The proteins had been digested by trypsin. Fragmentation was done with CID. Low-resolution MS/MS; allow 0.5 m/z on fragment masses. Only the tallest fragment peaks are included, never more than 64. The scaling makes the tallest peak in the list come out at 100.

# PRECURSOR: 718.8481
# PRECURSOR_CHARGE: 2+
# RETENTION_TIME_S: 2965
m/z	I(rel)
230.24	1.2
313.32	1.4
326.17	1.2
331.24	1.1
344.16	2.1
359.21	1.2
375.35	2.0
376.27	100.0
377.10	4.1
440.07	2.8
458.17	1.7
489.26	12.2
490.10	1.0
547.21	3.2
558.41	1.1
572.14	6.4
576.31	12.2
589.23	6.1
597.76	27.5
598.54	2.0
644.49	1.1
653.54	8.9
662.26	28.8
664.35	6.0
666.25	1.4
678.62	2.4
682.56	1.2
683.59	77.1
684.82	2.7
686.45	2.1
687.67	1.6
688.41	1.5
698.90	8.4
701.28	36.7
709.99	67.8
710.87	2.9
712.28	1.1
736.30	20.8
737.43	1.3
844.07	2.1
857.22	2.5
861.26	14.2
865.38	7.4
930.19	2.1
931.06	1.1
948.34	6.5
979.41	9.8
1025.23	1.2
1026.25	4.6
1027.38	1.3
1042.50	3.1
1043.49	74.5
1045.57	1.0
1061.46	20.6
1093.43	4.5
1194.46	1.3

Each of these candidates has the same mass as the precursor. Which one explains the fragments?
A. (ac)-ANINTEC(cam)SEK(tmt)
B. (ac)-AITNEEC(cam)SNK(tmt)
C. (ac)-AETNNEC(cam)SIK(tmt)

Best fit: C
b and y ions matched: 4 for A, 5 for B and 18 for C.

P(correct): 99%
Annotated peaks:
| m/z | ion |
|---|---|
| 376.27 | y1 |
| 709.99 | parent-H2O²⁺ |
| 701.28 | b6 |
| 662.26 | y9²⁺ |
| 597.76 | y8²⁺ |
| 736.30 | y4 |
| 1061.46 | b9 |
| 861.26 | b7 |
| 489.26 | y2 |
| 576.31 | y3 |
| 979.41 | y6 |
| 865.38 | y5 |
| 948.34 | b8 |
| 572.14 | b5 |
| 1093.43 | y7 |
| 377.10 | y1 isotope |
| 547.21 | y7²⁺ |
| 440.07 | b4-H2O |
| 930.19 | b8-H2O |
| 344.16 | b3 |
| 844.07 | b7-NH3 |
| 737.43 | y4 isotope |
| 931.06 | b8-H2O isotope |
| 490.10 | y2 isotope |